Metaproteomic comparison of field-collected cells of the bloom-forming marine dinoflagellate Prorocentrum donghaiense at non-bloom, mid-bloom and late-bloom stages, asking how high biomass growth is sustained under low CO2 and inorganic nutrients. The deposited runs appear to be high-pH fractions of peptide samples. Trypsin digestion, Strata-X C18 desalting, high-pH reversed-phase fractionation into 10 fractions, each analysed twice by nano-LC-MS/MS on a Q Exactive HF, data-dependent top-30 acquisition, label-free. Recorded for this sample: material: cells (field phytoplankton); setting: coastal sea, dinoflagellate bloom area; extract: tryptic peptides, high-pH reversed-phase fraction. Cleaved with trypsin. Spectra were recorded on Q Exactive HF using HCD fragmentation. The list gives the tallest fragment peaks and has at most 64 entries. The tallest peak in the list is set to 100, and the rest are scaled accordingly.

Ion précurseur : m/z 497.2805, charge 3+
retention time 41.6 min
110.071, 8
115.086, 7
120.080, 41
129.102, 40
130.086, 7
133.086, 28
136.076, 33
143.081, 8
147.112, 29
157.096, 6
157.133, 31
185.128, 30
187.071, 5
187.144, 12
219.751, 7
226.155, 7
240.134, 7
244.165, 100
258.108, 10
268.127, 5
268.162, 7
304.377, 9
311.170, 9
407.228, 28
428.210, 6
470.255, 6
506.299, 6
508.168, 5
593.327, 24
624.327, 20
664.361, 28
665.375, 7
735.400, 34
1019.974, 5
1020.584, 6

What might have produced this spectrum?
IAEGVATLAASVYPK 99%

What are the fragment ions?
115.086: int AA-28; 129.102: y1-18; 130.086: y1-17; 136.076: immonium Y; 143.081: int AA; 147.112: y1; 157.096: int GV; 157.133: a2; 185.128: b2; 187.071: int EG; 226.155: y2-18; 244.165: y2; 258.108: int AEG; 407.228: y3; 470.255: b5; 506.299: y4; 593.327: y5; 624.327: b7-18; 664.361: y6; 735.400: y7

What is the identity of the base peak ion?
The ion y2 gives the peak at m/z 244.165; it corresponds to the last 2 residues (PK), charge 1+.

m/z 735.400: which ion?
It is y7 at m/z 735.400: the last 7 residues (AASVYPK), charge 1+.